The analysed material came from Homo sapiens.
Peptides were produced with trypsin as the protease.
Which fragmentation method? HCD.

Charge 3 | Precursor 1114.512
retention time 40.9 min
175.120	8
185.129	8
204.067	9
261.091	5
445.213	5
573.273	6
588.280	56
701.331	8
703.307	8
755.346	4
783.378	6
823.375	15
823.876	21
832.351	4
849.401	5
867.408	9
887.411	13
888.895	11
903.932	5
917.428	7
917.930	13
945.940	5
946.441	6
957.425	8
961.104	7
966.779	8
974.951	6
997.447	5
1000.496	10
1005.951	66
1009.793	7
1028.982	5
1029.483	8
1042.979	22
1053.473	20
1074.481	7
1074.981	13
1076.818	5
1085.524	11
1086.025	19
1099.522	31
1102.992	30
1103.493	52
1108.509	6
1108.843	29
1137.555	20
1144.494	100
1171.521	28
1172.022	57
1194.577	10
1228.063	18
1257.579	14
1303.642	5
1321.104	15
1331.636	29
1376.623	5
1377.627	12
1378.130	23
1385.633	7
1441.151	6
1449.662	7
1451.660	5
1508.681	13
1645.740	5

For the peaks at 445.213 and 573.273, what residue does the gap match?
Spacing 128.060 -> glutamine (Q), residue mass 128.059.

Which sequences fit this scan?
LAMEQQWLHGHPHMHGGHLPSQEDYYSR [firm]

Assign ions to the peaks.
1144.494 y9+; 1005.951 y17++; 1172.022 y20++ 13C; 588.280 y4+; 1103.493 y19++ 13C; 1099.522 b19++; 1102.992 y19++; 1331.636 b11+; 1108.843 parent-NH3+++; 1171.521 y20++; 1378.130 b24++ 13C; 1042.979 b18++; 823.876 y14++ 13C; 1137.555 b9+; 1228.063 y21++; 1321.104 y22++; 823.375 y14++; 1257.579 y10+; 917.930 b15++ 13C; 1074.981 y18++ 13C; 887.411 b7+; 1508.681 y13+; 1377.627 b24++; 888.895 y15++; 1000.496 b8+; 1194.577 b10+; 957.425 y16++; 703.307 y5+; 701.331 b6+; 185.129 b2+; 175.120 y1+; 917.428 b15++; 1074.481 y18++; 783.378 b13++; 946.441 b16++ 13C; 1108.509 parent-H2O+++; 573.273 b5+; 261.091 int ME; 1376.623 y11-H2O+; 997.447 y17-NH3++; 445.213 b4+; 1451.660 y12+; 1645.740 y14+; 1076.818 y27+++; 945.940 b16++; 1303.642 a11+; 832.351 y6+